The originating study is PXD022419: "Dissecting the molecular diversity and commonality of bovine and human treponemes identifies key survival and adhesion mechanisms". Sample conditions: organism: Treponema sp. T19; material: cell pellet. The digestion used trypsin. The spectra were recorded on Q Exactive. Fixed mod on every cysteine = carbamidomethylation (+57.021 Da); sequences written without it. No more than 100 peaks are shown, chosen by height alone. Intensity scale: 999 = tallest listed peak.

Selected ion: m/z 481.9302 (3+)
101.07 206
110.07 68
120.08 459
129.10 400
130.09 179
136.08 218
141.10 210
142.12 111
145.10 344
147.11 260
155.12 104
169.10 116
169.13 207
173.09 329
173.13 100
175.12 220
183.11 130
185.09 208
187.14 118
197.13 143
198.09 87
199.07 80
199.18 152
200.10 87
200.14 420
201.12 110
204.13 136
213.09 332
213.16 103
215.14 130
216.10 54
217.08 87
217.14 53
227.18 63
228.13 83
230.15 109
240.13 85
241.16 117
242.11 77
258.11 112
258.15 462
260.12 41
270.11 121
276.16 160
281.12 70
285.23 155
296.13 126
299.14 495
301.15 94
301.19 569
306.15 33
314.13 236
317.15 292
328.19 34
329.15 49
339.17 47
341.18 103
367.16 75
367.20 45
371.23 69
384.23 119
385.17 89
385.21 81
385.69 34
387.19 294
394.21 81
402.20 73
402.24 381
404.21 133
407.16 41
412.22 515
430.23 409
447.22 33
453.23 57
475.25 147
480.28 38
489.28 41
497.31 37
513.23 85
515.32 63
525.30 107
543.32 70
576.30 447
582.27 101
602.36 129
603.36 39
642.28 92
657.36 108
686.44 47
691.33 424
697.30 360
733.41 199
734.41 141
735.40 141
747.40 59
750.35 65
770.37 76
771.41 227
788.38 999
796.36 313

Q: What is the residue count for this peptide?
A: It contains 14 residues.

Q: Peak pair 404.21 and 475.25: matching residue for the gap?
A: The gap comes to 71.04. The residue that fits is alanine (A), residue mass 71.04.

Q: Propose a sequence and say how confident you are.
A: TASGIIIPDTAQEK (0.99)

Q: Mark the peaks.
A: 101.07 immonium Q, 129.10 y(1)-H2O, 130.09 y(1)-NH3, 145.10 a(2), 147.11 y(1), 173.09 b(2), 198.09 internal-ASG-H2O, 216.10 internal-ASG, 242.11 b(3)-H2O, 258.15 y(2)-H2O, 260.12 b(3), 276.16 y(2), 296.13 internal-PDT-H2O, 299.14 b(4)-H2O, 301.15 internal-TAQ, 314.13 internal-PDT, 317.15 b(4), 329.15 internal-AQE, 371.23 internal-SGII, 385.17 internal-PDTA, 385.69 y(7)-H2O^2+, 387.19 y(3)-NH3, 404.21 y(3), 412.22 b(5)-H2O, 430.23 b(5), 475.25 y(4), 513.23 internal-PDTAQ, 515.32 a(6), 525.30 b(6)-H2O, 543.32 b(6), 576.30 y(5), 642.28 internal-PDTAQE, 691.33 y(6), 770.37 y(7)-H2O, 788.38 y(7)
Further peaks fit a co-eluting peptide: APVDEFMR, charge 2, m/z 482.73; its peaks: 169.10 b(2), 175.12 y(1), 453.23 y(3), 582.27 y(4), 697.30 y(5), 796.36 y(6)